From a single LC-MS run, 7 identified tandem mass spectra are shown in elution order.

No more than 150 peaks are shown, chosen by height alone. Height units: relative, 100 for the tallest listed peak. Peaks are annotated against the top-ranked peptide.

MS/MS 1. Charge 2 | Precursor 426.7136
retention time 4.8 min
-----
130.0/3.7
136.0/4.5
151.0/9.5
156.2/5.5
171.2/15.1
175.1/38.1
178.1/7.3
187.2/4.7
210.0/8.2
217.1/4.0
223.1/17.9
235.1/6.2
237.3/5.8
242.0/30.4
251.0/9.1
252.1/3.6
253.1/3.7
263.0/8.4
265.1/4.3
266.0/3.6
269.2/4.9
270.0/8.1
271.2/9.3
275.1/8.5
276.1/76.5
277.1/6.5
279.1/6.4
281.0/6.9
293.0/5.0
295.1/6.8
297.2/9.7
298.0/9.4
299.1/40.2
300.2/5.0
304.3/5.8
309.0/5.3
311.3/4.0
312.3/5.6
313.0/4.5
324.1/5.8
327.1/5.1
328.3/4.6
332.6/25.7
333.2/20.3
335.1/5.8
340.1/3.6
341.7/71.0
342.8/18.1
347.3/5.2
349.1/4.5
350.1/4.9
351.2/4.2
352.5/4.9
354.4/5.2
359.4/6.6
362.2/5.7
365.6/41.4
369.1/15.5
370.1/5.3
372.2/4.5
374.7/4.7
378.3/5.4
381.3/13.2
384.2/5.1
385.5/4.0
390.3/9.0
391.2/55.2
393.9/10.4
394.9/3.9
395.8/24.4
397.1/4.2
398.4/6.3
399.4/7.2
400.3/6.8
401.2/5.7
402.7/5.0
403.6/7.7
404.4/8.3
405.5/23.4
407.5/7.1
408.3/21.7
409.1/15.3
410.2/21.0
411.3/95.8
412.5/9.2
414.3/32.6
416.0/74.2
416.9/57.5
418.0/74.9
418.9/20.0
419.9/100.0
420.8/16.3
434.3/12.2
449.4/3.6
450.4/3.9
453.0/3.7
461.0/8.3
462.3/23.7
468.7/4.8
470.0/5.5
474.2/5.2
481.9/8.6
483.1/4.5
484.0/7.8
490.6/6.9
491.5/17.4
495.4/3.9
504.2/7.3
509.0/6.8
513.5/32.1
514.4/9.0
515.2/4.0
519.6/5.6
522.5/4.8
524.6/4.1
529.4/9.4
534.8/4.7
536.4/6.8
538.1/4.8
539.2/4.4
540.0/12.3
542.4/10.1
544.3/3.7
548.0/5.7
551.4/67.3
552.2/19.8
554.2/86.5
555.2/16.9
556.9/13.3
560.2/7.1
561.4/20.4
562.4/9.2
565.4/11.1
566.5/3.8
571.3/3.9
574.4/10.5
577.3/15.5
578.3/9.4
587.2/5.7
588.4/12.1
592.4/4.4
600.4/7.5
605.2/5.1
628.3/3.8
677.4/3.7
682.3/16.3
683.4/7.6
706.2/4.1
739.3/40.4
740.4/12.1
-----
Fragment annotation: b2 (171.2), y1 (175.1), a3 (271.2), y2 (276.1), b3 (299.1), y5^2 (341.7), y3 (391.2), precursor-H2O^2 (418.0), b4 (462.3), y4 (554.2), y4 isotope (555.2), b5-NH3 (560.2), b5 (577.3), y5 (682.3), y5 isotope (683.4), y6 (739.3), y6 isotope (740.4)
Interpretation: IGQYN[Deamidated]TR [high, 99%]

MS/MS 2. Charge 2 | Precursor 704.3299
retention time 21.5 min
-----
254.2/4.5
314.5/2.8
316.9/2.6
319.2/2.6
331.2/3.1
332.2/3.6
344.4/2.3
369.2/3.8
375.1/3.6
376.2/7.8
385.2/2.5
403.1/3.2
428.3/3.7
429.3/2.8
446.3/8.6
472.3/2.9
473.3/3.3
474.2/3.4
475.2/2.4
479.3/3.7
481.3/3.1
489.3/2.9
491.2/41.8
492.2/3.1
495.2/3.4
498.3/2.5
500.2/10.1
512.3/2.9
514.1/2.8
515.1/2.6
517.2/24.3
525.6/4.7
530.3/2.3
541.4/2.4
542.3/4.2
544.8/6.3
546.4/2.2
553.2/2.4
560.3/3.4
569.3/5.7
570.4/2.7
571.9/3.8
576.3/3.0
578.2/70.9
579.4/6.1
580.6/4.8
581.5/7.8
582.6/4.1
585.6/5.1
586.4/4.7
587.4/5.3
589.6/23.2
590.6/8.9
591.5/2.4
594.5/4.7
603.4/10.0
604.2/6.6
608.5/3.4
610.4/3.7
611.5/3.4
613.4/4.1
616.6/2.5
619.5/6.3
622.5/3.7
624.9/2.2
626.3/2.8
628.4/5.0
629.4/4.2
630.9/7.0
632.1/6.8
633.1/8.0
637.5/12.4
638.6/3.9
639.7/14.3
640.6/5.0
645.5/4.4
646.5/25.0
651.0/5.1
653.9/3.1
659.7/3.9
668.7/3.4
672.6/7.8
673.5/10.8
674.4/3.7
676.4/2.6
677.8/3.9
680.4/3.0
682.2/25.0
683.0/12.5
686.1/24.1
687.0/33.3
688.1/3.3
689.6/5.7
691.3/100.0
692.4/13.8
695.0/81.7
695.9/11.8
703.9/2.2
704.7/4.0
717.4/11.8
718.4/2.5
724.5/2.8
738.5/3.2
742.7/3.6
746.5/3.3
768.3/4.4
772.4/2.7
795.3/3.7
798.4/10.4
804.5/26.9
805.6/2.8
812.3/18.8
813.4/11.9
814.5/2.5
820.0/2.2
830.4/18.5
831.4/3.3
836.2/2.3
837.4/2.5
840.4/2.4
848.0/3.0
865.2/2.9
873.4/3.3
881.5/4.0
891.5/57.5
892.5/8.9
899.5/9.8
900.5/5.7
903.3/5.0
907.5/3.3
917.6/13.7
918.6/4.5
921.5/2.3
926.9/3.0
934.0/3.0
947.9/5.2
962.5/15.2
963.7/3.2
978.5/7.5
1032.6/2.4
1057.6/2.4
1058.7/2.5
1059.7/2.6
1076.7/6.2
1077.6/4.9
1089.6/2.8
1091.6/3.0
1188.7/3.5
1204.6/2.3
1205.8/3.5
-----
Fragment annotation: y3 (319.2), b3 (332.2), y4 (376.2), b4-H2O (428.3), b4 or y9^2 (446.3), y5-NH3 (474.2), a5 (489.3), y5 (491.2), y5 isotope (492.2), b5-NH3 (500.2), b5 (517.2), y6-H2O (560.3), a6 (576.3), y6 (578.2), y6 isotope (579.4), b6-H2O (586.4), y12^2 (603.4), y7 (691.3), y7 isotope (692.4), precursor-H2O^2 (695.0), b7 (717.4), b7 isotope (718.4), y8 (804.5), y8 isotope (805.6), b8-H2O (812.3), b8 (830.4), b8 isotope (831.4), y9 (891.5), y9 isotope (892.5), b9-H2O (899.5), b9 (917.6), b9 isotope (918.6), y10 (962.5), y10 isotope (963.7)
Interpretation: AMENASILSN[Deamidated]GGSR [fairly high, 95%]

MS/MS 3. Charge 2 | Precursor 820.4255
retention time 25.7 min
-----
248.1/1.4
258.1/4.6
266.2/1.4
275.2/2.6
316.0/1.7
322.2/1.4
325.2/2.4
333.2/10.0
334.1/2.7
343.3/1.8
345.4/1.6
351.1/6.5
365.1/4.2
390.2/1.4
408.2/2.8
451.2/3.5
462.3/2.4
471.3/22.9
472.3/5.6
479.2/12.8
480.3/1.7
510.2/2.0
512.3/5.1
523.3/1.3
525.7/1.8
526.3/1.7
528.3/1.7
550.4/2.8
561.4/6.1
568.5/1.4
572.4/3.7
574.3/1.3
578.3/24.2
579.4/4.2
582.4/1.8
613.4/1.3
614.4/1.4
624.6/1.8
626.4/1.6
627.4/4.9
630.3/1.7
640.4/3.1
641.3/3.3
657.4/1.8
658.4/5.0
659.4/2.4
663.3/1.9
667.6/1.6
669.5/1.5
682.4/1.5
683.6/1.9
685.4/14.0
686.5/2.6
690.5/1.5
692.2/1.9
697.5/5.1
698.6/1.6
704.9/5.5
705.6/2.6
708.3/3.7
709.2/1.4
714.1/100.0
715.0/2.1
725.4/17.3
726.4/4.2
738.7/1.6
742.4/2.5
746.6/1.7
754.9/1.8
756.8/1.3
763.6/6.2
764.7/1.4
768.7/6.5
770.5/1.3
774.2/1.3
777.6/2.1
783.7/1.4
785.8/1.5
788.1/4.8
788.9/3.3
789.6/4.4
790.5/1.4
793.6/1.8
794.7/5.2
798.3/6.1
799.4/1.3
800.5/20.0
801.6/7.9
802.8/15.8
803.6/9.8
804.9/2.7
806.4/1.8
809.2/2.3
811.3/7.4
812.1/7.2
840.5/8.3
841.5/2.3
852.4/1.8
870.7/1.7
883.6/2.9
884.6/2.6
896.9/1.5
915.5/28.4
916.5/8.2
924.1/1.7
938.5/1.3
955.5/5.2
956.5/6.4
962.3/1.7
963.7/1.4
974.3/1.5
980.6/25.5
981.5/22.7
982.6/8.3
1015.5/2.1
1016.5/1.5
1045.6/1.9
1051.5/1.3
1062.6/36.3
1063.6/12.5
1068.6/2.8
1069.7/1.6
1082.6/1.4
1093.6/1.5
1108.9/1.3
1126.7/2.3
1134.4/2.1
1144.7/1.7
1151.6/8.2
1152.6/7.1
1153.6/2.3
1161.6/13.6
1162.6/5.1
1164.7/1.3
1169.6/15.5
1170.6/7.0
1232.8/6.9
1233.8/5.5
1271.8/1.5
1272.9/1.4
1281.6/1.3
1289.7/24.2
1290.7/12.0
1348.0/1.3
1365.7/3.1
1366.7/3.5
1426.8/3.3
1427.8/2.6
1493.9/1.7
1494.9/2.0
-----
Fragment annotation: y2-NH3 (258.1), y2 (275.2), b3-H2O (333.2), b3 (351.1), b4 (408.2), a5 (451.2), b5-NH3 (462.3), y4 (471.3), y4 isotope (472.3), b5 (479.2), b5 isotope (480.3), a6 (550.4), b6-NH3 (561.4), y5 (572.4), b6 (578.3), b6 isotope (579.4), y6 (685.4), y6 isotope (686.5), b7-NH3 (708.3), b7-NH3 isotope (709.2), y13^2 (714.1), b7 (725.4), b7 isotope (726.4), y7 (800.5), y7 isotope (801.6), b8 (840.5), b8 isotope (841.5), y8 (915.5), y8 isotope (916.5), b9 (955.5), y9 (1062.6), y9 isotope (1063.6), b10 (1068.6), b10 isotope (1069.7), b11-H2O (1151.6), y10 (1161.6), y10 isotope (1162.6), b11 (1169.6), b11 isotope (1170.6), y11 (1232.8), y11 isotope (1233.8), y12 (1289.7), y12 isotope (1290.7), b13 (1365.7), y13 (1426.8), y13 isotope (1427.8)
Interpretation: NVHGAVFN[Deamidated]DLTPVQK [high, 99%]

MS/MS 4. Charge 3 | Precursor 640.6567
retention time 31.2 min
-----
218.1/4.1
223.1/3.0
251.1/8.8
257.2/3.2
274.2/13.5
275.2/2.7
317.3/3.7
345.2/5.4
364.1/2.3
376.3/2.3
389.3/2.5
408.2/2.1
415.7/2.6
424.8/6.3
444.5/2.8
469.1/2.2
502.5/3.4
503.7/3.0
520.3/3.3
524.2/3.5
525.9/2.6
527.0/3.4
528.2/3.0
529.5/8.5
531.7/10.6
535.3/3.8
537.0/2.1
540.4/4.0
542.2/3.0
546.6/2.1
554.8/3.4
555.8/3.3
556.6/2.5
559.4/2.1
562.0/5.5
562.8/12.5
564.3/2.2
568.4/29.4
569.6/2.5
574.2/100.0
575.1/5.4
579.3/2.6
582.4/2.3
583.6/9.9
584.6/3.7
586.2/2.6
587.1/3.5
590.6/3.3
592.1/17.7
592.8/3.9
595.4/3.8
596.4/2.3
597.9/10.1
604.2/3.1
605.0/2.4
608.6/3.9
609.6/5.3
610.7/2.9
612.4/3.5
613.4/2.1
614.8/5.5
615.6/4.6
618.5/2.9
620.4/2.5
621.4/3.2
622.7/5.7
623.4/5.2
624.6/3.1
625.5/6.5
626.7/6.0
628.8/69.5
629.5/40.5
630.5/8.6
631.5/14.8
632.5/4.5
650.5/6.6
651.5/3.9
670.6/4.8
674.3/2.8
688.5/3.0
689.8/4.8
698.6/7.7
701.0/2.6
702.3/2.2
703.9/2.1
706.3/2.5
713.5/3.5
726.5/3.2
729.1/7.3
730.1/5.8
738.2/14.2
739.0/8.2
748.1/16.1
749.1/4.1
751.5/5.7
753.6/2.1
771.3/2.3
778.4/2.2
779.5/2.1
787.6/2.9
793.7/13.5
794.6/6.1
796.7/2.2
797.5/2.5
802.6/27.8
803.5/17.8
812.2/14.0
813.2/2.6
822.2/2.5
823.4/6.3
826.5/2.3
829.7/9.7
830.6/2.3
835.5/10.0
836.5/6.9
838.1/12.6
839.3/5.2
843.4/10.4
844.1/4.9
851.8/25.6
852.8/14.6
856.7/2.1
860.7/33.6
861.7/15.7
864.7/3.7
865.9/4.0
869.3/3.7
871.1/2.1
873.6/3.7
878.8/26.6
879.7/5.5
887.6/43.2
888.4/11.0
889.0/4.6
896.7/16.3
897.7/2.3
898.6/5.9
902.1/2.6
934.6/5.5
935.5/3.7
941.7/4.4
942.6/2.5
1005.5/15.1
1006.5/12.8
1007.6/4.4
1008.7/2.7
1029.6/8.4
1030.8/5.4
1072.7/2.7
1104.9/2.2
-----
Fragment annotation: y2 (218.1), y3 (317.3), y15^3 (574.2), y16^3 (597.9), y7 (713.5), b13^2 (738.2), y13^2 (748.1), b14^2 (802.6), y14^2 (812.2), y15^2 (860.7), b16^2 (887.6)
Interpretation: EAPQVERPYVPLGEVAK + a calcium ion in place of two protons (+37.947 Da) (site open) [fairly high, 90%]

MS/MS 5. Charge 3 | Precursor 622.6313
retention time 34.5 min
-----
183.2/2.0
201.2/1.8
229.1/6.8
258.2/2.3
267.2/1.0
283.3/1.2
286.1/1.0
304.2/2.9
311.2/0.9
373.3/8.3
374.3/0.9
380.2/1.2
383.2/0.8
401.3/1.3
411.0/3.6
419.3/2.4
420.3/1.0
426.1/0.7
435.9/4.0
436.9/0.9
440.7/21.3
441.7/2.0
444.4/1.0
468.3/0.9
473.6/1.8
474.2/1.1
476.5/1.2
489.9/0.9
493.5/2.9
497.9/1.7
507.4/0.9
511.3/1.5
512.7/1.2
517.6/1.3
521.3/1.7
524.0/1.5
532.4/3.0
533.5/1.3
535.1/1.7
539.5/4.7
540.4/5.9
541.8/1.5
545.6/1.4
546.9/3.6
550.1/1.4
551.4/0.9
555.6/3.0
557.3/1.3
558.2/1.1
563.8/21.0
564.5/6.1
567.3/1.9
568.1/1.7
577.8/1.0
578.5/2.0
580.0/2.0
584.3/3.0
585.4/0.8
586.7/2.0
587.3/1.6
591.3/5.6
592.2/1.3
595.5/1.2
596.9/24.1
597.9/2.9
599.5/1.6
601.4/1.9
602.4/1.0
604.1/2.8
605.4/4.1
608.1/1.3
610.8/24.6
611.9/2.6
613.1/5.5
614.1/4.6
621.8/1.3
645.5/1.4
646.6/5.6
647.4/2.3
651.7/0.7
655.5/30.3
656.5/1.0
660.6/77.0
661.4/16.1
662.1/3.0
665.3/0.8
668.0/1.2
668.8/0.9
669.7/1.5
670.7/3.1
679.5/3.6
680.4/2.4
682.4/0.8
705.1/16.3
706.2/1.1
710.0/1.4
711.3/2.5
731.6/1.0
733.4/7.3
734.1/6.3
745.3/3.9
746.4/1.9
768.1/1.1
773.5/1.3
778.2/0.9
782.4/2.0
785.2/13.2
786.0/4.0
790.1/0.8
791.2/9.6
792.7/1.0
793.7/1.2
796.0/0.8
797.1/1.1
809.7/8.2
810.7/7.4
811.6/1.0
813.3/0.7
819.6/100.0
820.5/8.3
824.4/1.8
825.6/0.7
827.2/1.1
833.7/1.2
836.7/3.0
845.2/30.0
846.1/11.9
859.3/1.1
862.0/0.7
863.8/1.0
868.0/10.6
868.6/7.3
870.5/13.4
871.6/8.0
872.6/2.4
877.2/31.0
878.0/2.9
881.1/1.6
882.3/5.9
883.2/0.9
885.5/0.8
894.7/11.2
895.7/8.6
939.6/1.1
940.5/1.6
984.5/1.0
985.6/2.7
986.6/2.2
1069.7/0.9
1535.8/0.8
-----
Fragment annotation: b2 (229.1), a3 (258.2), a4 (373.3), y9^2 (591.3), y10^2 (655.5), y11^2 (705.1), y12^2 (733.4), y13^2 (791.2), y14^2 (819.6), y15-H2O^2 (868.0), y15^2 (877.2)
Interpretation: LDGN[Deamidated]GVQFVDMQTERR [high, 98%]

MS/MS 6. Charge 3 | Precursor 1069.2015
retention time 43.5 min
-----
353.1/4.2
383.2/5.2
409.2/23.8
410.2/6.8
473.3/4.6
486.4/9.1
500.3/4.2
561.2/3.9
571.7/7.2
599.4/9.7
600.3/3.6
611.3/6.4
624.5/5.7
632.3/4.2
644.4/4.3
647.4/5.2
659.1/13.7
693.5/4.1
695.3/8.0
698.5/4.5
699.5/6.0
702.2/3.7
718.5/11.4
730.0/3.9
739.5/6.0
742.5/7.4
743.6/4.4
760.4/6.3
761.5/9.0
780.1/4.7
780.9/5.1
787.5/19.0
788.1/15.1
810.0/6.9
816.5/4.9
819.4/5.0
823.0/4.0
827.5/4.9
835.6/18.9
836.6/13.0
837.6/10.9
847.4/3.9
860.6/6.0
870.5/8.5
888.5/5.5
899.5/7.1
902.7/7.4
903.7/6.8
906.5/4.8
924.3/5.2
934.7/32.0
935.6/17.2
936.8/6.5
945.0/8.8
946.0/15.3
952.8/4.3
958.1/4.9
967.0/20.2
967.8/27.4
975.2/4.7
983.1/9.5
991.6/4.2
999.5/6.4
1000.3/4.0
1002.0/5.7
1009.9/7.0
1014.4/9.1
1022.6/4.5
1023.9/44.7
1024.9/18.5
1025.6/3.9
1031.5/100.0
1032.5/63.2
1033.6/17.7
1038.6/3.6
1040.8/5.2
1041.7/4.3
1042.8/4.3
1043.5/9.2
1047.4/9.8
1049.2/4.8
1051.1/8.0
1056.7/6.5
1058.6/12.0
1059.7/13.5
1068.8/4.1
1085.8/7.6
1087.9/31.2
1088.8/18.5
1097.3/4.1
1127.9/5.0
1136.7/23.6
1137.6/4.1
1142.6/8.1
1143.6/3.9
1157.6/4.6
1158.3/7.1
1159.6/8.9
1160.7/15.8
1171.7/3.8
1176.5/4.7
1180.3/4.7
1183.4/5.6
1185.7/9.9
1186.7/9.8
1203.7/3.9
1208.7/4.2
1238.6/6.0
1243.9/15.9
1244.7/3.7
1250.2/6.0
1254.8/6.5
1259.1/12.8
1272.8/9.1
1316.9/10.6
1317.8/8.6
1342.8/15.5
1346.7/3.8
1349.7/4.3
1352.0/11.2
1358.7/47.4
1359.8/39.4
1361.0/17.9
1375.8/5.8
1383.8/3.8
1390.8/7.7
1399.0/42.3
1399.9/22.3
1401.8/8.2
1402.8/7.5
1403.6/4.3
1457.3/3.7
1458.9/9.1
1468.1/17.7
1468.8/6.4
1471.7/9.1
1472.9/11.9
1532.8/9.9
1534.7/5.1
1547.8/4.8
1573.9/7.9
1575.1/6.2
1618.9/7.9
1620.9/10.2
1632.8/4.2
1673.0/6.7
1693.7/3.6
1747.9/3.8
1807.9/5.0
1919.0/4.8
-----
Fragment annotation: y3 (409.2), y3 isotope (410.2), b4 (486.4), b5 (599.4), b5 isotope (600.3), y5-NH3 (644.4), b12^2 (659.1), b6 (698.5), y6 (718.5), b14^2 (730.0), b15^2 (787.5), y14^2 (816.5), b7 (835.6), b7 isotope (836.6), y7 (847.4), b17^2 (902.7), b8 (934.7), b8 isotope (935.6), y17^2 (945.0), b18^2 (967.0), b9 (991.6), b19^2 (1023.9), y9 (1031.5), y9 isotope (1032.5), b20^2 (1087.9), y10-NH3 (1142.6), y10-NH3 isotope (1143.6), y10 (1159.6), y22^2 (1185.7), y11 or b24^2 (1272.8), b12 (1316.9), b12 isotope (1317.8), y12-H2O (1383.8), b26^2 (1399.0), y12 (1401.8), y12 isotope (1402.8), b14 (1458.9), y27^2 (1468.1), y13 (1532.8), b15 (1573.9), b15 isotope (1575.1), b16 (1673.0)
Interpretation: LRTDIVHVGPIDAADVMELQPSEGHDHPR via the M+1 peak [high, 99%]

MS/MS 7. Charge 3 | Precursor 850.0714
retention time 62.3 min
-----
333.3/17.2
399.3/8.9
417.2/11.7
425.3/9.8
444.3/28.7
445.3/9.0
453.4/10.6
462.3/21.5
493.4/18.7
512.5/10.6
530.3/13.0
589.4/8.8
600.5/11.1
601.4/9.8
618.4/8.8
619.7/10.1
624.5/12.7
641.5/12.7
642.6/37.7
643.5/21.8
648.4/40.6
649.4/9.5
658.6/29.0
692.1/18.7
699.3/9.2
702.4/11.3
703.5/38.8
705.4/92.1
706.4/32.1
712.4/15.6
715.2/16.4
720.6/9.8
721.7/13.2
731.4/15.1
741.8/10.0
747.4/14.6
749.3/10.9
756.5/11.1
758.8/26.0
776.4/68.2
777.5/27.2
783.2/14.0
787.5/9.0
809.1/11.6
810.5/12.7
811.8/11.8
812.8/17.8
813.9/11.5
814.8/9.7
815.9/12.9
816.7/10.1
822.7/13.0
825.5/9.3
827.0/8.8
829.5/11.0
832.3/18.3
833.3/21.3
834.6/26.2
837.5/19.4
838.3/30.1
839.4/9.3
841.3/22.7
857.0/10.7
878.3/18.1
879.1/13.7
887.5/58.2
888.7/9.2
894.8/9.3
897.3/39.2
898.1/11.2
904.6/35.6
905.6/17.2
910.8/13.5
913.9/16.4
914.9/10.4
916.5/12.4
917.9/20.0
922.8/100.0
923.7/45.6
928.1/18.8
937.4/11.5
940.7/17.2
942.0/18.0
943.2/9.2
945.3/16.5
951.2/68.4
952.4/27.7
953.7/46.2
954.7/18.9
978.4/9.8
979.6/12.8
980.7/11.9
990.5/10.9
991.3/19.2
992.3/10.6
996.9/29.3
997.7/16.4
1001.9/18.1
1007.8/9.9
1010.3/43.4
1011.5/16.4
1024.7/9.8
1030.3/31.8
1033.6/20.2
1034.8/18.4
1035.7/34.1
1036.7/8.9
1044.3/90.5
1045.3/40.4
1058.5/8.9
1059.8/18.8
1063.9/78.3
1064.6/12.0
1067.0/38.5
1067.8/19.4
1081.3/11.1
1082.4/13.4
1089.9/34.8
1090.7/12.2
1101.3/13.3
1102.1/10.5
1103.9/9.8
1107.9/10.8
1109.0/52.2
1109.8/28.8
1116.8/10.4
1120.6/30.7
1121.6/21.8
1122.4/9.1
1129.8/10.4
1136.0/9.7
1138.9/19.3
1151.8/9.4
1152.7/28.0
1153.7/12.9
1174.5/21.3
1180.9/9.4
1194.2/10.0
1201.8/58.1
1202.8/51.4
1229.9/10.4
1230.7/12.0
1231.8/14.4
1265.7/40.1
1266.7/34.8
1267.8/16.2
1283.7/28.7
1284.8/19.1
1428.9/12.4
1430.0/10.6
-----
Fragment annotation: y2 (333.3), b4 (417.2), y3-H2O (444.3), y3 (462.3), b5 (530.3), y4 (648.4), y4 isotope (649.4), y5 (705.4), y5 isotope (706.4), b13^2 (715.2), b7 (756.5), y6 (776.4), y6 isotope (777.5), b8-H2O (825.5), y15^2 (897.3), y7 (904.6), y7 isotope (905.6), b17^2 (922.8), b18^2 (951.2), y16^2 (953.7), y17^2 (1010.3), y8 (1033.6), b19^2 (1044.3), y18^2 (1067.0), y9 (1120.6), y9 isotope (1121.6), b11 (1152.7), b11 isotope (1153.7), b21^2 (1201.8), b12 (1265.7), b12 isotope (1266.7), y10 (1283.7), y10 isotope (1284.8)
Interpretation: SDDVILLSHN[Deamidated]GIYSEQAGWEWK [fairly high, 95%]

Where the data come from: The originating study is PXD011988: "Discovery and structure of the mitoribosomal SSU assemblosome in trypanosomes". The sample was taken from Trypanosoma brucei brucei TREU927. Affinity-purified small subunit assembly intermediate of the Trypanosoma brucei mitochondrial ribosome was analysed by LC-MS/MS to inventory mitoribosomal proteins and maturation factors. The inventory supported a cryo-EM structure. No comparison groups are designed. Reduction (TCEP), alkylation (iodoacetamide), Lys-C and trypsin digestion, Sep-Pak tC18 cleanup; LC-MS/MS on LTQ Orbitrap Elite, 120,000 resolution MS1, ion trap fragmentation. Recorded for this sample: strain: TREU927; material: affinity-purified mitoribosomal small subunit assembly intermediate. The protease used was trypsin. Mass spectrometer: LTQ Orbitrap Elite. Fragment m/z values are accurate only to about 0.5.